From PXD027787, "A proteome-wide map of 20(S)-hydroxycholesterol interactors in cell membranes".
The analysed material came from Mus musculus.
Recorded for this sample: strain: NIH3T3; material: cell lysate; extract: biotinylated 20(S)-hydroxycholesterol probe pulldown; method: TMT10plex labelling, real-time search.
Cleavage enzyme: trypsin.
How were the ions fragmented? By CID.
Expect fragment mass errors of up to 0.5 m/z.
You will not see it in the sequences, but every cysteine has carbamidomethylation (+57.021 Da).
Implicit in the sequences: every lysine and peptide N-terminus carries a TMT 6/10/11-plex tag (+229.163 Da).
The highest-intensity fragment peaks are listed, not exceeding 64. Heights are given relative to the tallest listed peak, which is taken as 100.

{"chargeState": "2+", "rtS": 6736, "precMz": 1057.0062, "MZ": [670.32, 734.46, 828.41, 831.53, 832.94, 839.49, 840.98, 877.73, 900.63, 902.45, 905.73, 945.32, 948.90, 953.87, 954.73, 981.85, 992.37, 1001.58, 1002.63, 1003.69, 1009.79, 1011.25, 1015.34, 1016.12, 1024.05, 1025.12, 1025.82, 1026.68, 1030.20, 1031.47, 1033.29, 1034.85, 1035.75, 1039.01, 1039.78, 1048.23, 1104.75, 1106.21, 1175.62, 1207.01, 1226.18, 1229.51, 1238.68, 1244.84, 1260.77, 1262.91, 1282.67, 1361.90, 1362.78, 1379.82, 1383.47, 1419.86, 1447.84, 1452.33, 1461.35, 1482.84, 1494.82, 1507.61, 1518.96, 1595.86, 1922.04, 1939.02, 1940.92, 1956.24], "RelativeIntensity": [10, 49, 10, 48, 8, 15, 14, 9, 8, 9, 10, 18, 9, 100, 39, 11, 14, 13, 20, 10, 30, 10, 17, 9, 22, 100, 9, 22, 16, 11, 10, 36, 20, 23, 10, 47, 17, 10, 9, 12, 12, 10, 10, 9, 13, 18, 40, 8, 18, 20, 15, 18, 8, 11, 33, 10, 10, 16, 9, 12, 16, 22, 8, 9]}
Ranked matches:
  QCTDQFGTDTVLVEDR | firm
Mods: only the fixed ones
Calculated monoisotopic mass: 2111.9996 Da
Error: -0.8 ppm
Bonds covered: 6 of 15
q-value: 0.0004
Protein's organism: Mus musculus
Neutral mass: 2111.998 Da
Residues whose order the peaks leave open: Q1-T3, Q5-F6, G7-D9, T10-V11, L12-D15
Peak identities: 831.53 y7 | 1104.75 y10 | 1379.82 y12 | 1494.82 y13 | 734.46 b4 | 1282.67 b9 | 1482.84 b11 | 1939.02 b15 | 1362.78 y12-NH3 | 1922.04 b15-NH3 | 1595.86 y14 or b12 | 1048.23 parent-H2O++